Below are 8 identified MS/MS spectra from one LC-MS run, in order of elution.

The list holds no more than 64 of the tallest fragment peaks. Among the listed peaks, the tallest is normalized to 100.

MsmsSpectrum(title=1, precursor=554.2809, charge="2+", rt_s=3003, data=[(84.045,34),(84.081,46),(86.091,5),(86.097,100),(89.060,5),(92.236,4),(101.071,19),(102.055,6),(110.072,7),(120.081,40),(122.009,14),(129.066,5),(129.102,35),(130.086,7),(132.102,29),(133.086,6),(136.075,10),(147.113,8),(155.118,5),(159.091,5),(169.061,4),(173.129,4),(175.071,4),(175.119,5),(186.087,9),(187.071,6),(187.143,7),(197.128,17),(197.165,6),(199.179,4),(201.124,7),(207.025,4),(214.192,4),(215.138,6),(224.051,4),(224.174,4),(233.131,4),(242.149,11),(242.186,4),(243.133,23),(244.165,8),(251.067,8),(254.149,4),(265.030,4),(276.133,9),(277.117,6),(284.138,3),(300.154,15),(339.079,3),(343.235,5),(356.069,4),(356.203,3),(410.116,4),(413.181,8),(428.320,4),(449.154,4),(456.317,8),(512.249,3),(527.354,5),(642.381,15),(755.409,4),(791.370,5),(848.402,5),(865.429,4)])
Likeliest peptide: KITIADC[+45.9877]GQI (prob. 90%)
Explained peaks: imm Q-NH3 84.05; imm K-NH3 84.08; imm L/I 86.10; imm Q 101.07; y(1) 132.10; a(2) 214.19; b(2)-H2O 224.17; y(2)-H2O 242.15; b(2) 242.19; y(2)-NH3 243.13; y(3)-NH3 300.15; b(3) 343.24; a(4) 428.32; y(4)-NH3 449.15; b(4) 456.32; b(5) 527.35; b(6) 642.38; b(7) 791.37; b(8) 848.40

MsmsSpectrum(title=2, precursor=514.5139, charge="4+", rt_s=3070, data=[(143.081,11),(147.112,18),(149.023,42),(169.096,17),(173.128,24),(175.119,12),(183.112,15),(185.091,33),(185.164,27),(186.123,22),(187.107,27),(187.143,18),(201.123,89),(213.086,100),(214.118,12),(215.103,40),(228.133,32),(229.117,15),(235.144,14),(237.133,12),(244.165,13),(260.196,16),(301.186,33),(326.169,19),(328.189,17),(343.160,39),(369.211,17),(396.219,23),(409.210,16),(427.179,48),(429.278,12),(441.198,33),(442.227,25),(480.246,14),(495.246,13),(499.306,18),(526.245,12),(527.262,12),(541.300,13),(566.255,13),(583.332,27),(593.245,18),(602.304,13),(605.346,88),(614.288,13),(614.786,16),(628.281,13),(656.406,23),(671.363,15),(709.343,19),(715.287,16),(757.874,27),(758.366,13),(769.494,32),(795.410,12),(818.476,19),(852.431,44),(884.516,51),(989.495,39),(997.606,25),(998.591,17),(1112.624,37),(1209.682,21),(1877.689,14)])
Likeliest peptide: VDINVPDVDVHGPDWHLK (prob. 99%)
Modified residues: none
Error: +2.1 ppm
Explained peaks: y(1) 147.11; a(2) 187.11; b(2) 215.10; y(2) 260.20; b(3) 328.19; DIN internal 343.16; PDVD internal 427.18; b(4) 442.23; y(8)++ 495.25; PDVDV internal 526.25; b(5) 541.30; y(4) 583.33; b(11)++ 602.30; y(12)++ 709.34; y(13)++ 757.87; y(6) 795.41; b(8) 852.43; y(8) 989.50

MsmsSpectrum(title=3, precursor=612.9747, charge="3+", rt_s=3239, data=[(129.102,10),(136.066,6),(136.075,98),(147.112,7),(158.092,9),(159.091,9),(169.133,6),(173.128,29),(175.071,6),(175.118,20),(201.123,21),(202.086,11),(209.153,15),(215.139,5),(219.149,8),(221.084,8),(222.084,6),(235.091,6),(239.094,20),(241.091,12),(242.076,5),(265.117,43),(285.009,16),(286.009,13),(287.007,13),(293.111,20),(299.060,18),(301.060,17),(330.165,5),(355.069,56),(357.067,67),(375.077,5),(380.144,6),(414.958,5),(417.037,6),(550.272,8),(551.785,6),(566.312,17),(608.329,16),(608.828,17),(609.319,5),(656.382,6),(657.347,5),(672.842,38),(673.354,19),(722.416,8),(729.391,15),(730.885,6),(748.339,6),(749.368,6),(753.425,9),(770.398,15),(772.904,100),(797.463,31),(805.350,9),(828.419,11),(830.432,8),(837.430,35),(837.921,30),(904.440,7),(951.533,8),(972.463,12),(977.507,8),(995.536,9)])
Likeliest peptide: YESLELC[+45.9877]RPVLQQGR (prob. 90%)
Protein match: Clathrin heavy chain (CLTC, A0A8C0MFZ6)
Explained peaks: imm Y 136.08; y(1)-NH3 158.09; SL-CO internal 173.13; y(1) 175.12; SL internal 201.12; a(2) 265.12; b(2) 293.11; ESL internal 330.17; b(3) 380.14; y(9)++ 551.79; y(10)++ 608.33; y(10)++ 13C 608.83; y(11)++ 672.84; y(12)++ 729.39; y(13)++ 772.90; y(7) 797.46; y(14)-H2O++ 828.42; y(14)++ 837.43

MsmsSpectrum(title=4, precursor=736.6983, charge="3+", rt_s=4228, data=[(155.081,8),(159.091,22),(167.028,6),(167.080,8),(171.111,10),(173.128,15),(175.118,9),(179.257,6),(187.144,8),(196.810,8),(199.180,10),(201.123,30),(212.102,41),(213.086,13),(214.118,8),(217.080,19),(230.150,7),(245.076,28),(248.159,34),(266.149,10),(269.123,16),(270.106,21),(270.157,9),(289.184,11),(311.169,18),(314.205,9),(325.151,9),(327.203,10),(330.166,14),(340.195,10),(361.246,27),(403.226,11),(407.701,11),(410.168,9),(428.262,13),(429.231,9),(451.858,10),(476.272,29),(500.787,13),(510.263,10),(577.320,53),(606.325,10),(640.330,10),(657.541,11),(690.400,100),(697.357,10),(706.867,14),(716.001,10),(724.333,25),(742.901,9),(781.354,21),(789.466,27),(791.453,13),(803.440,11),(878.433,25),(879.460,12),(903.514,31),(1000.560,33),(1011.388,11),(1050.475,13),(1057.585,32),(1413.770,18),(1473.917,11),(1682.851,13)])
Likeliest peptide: KIWC[+45.9877]FGPDGTGPNVLTDITK (prob. 90%)
Protein match: Elongation factor 2 (EEF2, A0A8C0MEW3)
Explained peaks: GP internal 155.08; imm W 159.09; PN internal 212.10; PD internal 213.09; NV internal 214.12; TD internal 217.08; y(2)-H2O 230.15; y(2) 248.16; GPN internal 269.12; GPD internal 270.11; PNV internal 311.17; VLT internal 314.21; NVL internal 327.20; LTD internal 330.17; y(3) 361.25; b(3) 428.26; VLTD internal 429.23; y(4) 476.27; y(9)++ 500.79; y(5) 577.32; PNVLTD internal 640.33; y(6) 690.40; b(5) 724.33; b(6) 781.35; y(7) 789.47; y(8) 903.51; y(9) 1000.56; y(10) 1057.59

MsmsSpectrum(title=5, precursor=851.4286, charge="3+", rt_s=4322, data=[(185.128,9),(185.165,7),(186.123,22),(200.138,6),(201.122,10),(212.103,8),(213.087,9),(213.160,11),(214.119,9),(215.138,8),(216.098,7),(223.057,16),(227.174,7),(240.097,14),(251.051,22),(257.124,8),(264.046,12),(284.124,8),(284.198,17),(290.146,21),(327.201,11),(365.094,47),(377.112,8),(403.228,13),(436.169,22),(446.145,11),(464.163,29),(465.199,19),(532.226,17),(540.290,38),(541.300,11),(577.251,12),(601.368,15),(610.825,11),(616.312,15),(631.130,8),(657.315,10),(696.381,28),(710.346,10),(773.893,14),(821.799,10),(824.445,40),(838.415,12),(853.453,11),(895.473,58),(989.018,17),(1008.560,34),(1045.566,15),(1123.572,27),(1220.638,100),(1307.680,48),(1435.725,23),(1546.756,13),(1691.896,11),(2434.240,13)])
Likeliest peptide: TC[+45.9877]NVLVALEQQSPDIAQGVHLDR (prob. 90%)
Protein match: S-adenosylmethionine synthase (MAT2A, A0A8C0QCK0)
Explained peaks: AL internal 185.13; VL-CO internal 185.17; NV-CO internal 186.12; PD internal 213.09; VL internal 213.16; NV internal 214.12; QS internal 216.10; a(2) 223.06; b(2) 251.05; QQ internal 257.12; C[+45.9877]N internal 264.05; LVA internal 284.20; y(2) 290.15; NVL internal 327.20; b(3) 365.09; y(3) 403.23; a(4) 436.17; b(4)-H2O 446.15; b(4) 464.16; y(4) 540.29; b(5) 577.25; y(11)++ 610.83; y(6) 696.38; y(14)-NH3++ 773.89; y(7) 824.45; y(15)-NH3++ 838.42; y(8) 895.47; y(9) 1008.56; y(10) 1123.57; y(11) 1220.64; y(12) 1307.68; y(13) 1435.73; y(14)-NH3 1546.76

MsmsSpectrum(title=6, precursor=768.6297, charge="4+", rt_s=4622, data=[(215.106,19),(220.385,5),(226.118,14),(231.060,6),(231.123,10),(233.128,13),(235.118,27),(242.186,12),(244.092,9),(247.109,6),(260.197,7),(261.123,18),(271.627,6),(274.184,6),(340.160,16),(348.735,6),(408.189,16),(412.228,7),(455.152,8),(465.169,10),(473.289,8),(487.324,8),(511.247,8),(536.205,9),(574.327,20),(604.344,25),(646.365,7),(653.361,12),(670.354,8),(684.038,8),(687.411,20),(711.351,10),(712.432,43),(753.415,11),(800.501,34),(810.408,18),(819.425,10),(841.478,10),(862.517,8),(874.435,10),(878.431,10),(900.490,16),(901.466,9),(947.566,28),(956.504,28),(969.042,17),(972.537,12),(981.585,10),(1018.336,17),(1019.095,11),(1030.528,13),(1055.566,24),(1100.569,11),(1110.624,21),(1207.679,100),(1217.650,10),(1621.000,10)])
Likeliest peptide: DDPHAC[+45.9877]YSTVFDKLKHLVDEPQNLIK (prob. 90%)
Protein match: Albumin (ALB, P02769)
Explained peaks: b(2) 231.06; y(2)-H2O 242.19; y(2) 260.20; PQN internal 340.16; PHAC[+45.9877] internal 455.15; b(4) 465.17; y(4) 487.32; b(5) 536.21; y(16)+++ 646.37; y(11)++ 653.36; y(6) 712.43; y(7) 841.48; y(8) 956.50; y(16)++ 969.04; b(9)-H2O 1018.34; y(9) 1055.57

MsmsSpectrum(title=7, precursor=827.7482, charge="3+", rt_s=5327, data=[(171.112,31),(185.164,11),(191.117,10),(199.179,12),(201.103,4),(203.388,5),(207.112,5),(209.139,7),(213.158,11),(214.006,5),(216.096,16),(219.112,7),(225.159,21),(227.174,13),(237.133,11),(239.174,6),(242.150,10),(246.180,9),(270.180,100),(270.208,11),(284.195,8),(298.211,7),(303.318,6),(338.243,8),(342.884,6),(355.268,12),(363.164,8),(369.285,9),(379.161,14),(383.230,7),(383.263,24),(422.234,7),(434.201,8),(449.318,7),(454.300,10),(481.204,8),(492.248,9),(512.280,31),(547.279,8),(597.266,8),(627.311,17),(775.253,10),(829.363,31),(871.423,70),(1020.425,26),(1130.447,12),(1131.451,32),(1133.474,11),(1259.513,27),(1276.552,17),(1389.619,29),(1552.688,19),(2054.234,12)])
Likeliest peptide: GLVLIAFSQYLQQC[+45.9877]PFDEHVK (prob. 90%)
Protein match: Albumin (ALB, P02769)
Explained peaks: b(2) 171.11; LV-CO internal 185.16; AF-CO internal 191.12; LI-CO internal 199.18; HV-CO internal 209.14; LV internal 213.16; SQ internal 216.10; AF internal 219.11; LI internal 227.17; HV internal 237.13; LQ internal 242.15; y(2) 246.18; b(3) 270.18; LIA internal 298.21; a(4) 355.27; FSQ internal 363.16; SQY internal 379.16; b(4) 383.26; AFSQ internal 434.20; DEHV internal 481.20; y(4) 512.28; y(5) 627.31; y(7) 871.42; y(8) 1020.43; y(9)-NH3 1131.45; y(10)-NH3 1259.51; y(10) 1276.55; y(11) 1389.62; y(12) 1552.69

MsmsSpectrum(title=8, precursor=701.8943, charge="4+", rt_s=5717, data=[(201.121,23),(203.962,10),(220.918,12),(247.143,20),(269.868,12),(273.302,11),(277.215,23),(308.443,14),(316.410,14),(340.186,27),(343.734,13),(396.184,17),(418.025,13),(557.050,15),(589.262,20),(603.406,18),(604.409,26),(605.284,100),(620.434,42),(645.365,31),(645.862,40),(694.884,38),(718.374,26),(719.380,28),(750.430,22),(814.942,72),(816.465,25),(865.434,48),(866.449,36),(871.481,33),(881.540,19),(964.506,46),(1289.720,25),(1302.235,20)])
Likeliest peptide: KAQLVVIAHDVDPIELVVFLPALC[+45.9877]R (prob. 90%)
Explained peaks: VF internal 247.14; PIE internal 340.19; y(5) 605.28; b(12)++ 645.37; b(12)++ 13C 645.86; y(6) 718.37; b(14)++ 750.43; b(15)++ 814.94; y(7) 865.43; b(16)++ 871.48; y(8) 964.51; b(12) 1289.72

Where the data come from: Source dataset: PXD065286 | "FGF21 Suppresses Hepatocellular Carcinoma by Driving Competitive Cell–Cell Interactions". organism=Canis lupus familiaris. Conditions of this sample: strain: MDCK; material: cells; genotype: FLAG-tagged ASK1 stable expression with tetracycline-inducible Scrib shRNA; extract: biotin switch, anti-FLAG immunoprecipitation of ASK1, trypsin digest. The proteins were cleaved with trypsin. Source instrument: Q Exactive.